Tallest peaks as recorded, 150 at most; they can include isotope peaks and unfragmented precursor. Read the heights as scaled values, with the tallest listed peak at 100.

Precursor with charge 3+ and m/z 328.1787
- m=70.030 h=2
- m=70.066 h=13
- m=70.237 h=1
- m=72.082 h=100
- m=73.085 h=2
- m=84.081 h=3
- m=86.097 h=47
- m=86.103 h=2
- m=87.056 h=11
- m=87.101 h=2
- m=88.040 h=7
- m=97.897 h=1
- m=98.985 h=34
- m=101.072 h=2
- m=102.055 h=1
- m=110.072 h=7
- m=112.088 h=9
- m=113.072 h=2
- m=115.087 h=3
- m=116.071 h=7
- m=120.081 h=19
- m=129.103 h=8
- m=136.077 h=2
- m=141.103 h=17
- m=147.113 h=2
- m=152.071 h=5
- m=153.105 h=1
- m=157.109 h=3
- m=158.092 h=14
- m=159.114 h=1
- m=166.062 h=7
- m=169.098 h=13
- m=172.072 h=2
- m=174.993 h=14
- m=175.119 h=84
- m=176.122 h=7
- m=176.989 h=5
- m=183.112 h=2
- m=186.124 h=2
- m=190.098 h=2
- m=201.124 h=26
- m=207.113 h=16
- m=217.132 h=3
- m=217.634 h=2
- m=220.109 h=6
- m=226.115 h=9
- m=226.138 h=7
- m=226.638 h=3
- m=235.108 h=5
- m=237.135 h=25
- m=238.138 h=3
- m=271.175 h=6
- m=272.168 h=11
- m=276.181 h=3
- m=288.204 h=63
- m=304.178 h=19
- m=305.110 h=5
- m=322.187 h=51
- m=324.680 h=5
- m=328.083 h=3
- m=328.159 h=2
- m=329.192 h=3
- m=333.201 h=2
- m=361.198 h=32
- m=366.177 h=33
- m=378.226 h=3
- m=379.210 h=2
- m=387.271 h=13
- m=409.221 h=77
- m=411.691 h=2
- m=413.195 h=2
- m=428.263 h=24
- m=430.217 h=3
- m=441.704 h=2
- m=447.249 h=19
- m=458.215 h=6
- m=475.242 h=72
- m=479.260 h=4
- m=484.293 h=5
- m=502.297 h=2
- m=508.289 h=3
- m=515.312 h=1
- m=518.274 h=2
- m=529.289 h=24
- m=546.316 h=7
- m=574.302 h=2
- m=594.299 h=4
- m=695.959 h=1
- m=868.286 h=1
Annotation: 175.119 [y1]; 322.187 [y2]; 409.221 [y3]; 508.289 [y4]; 304.178 [b2]; 361.198 [b3]; 475.242 [b4]; 157.109 [y1-H2O]; 158.092 [y1-NH3]; 458.215 [b4-NH3]; 276.181 [a2]; 333.201 [a3]; 447.249 [a4]; 172.072 [internal GN]; 207.113 [internal SF-CO]; 235.108 [internal SF]; 72.082 [immonium V]; 87.056 [immonium N]; 112.088 [immonium R-NH3]; 120.081 [immonium F]; 73.085 [immonium V 13C]; 176.122 [y1 13C]
Rank 1: RFGNVSFR (near certain)
Modifications: none
Molecular formula: C44H67N15O11
Calculated monoisotopic mass: 981.5144 Da
Error: -0.2 ppm
Intensity explained: 51%
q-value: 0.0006
Source protein: Serine/threonine-protein phosphatase 2A activator (SMACR_03446, A0A8S8ZVF7)
Species: Sordaria macrospora
Residues whose order the peaks leave open: R1-F2

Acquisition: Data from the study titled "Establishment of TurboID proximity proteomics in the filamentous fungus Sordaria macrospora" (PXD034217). The origin of the sample is Sordaria macrospora. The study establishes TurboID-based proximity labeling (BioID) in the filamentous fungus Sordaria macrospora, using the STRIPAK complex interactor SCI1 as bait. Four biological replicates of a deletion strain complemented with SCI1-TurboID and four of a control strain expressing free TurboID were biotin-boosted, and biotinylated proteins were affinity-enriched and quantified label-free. Conditions of this sample: material: mycelium; medium: Sordaria Westergaard's medium with 50 nM biotin and 40 mg/L arginine; time: 4 days growth; treatment: biotin boost 10 µM, 30 min; extract: biotin affinity purification (Strep-Tactin). The proteins underwent trypsin digestion. Data were collected on Q Exactive HF. The software merged each recognised isotope cluster into one peak at charge 1.